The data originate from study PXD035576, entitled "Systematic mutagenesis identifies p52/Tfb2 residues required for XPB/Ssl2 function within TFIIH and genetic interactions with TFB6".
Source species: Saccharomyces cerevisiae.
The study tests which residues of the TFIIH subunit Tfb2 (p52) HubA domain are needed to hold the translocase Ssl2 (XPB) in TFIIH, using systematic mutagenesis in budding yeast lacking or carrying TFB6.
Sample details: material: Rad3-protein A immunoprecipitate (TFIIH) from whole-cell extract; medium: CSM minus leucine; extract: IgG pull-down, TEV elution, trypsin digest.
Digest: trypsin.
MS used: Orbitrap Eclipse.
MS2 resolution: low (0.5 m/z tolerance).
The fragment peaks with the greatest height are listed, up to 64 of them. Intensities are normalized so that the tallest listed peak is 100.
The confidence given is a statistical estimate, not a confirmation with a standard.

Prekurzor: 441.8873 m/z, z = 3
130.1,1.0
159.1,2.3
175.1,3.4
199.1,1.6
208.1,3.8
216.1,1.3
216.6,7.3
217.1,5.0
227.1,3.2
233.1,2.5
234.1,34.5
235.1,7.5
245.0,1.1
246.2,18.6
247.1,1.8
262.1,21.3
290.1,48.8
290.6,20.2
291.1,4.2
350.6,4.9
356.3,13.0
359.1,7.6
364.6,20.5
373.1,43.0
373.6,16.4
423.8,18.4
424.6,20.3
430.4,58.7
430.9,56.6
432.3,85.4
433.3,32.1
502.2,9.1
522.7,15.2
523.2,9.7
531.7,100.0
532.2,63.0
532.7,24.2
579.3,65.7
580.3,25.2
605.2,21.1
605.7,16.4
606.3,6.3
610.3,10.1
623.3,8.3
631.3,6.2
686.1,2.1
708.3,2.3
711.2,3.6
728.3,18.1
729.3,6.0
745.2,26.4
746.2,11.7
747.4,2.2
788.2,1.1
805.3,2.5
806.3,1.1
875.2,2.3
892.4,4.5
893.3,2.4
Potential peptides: {"NFKEPEFWAR": "very strong, 99%"}
PTMs: none; Formula: C63H86N16O16; Theoretical neutral mass: 1322.6408 Da; Error: -0.5 ppm; Bonds covered: 8 of 9; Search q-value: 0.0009; Organism: Saccharomyces cerevisiae; Observed mass: 1322.640 Da
Marked peaks:
159.1 immonium W
175.1 y_1
216.6 y_3++
234.1 a_2
246.2 y_2
262.1 b_2
290.1 y_4++
373.1 b_6++
432.3 y_3
433.3 y_3 isotope
502.2 b_4-NH3
531.7 y_8++
579.3 y_4
580.3 y_4 isotope
605.2 y_9++
708.3 y_5
728.3 b_6-NH3
729.3 b_6-NH3 isotope
745.2 b_6
746.2 b_6 isotope
805.3 y_6
806.3 y_6 isotope
892.4 b_7
893.3 b_7 isotope